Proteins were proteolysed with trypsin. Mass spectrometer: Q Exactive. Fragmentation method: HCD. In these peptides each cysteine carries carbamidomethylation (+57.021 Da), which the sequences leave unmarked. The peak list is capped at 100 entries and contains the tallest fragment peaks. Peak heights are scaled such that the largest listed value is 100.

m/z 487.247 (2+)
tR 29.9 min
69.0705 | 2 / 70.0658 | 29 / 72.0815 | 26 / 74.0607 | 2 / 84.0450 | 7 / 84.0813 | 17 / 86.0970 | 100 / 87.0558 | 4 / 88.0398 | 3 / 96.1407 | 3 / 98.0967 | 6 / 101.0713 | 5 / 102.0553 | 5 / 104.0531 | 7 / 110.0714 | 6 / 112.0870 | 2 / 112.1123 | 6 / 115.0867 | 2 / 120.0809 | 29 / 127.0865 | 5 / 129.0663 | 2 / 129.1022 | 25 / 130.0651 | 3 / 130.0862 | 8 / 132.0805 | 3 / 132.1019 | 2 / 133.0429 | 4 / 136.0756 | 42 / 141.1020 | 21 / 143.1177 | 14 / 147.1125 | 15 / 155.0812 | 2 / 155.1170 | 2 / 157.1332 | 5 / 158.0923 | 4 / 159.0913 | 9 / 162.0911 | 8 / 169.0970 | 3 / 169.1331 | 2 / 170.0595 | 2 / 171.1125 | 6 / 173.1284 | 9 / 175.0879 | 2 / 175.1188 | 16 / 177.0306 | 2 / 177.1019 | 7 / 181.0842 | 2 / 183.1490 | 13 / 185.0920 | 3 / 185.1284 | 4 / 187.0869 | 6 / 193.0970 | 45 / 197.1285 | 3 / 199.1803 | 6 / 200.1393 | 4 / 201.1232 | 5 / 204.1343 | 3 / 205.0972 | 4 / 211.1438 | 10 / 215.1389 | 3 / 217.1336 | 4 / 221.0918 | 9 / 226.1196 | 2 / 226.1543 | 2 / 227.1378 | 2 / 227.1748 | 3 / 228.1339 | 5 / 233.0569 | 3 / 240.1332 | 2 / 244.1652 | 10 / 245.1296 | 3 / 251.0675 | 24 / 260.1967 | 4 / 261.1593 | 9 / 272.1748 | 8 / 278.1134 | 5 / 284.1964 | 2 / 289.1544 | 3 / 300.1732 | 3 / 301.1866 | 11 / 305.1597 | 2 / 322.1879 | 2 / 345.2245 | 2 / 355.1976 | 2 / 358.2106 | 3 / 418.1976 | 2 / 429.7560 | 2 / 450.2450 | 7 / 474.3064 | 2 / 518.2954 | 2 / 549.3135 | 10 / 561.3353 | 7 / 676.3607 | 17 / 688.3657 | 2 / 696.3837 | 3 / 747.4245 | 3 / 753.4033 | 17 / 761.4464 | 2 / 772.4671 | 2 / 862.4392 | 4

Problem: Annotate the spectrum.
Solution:
mz,ion
175.1188,y1 +R
322.1879,y2 +F
450.2450,y3 +Q
549.3135,y4 +V
696.3837,y5 +F
753.4033,y6 +G
221.0918,b2 +GY
278.1134,b3 +G
158.0923,y1-NH3
305.1597,y2-NH3
193.0970,a2
72.0815,imm V
84.0450,imm Q-NH3
101.0713,imm Q
112.0870,imm R-NH3
120.0809,imm F
136.0756,imm Y

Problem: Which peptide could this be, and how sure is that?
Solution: GYGFVQFR
Match probability: 0.99
Other candidates: none

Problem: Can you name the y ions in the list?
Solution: y1, y2, y3, y4, y5 and y6.

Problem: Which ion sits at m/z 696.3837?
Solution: The m/z 696.3837 peak is y5, meaning the last 5 residues (FVQFR), charge 1+.

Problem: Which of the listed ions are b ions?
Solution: b2 and b3.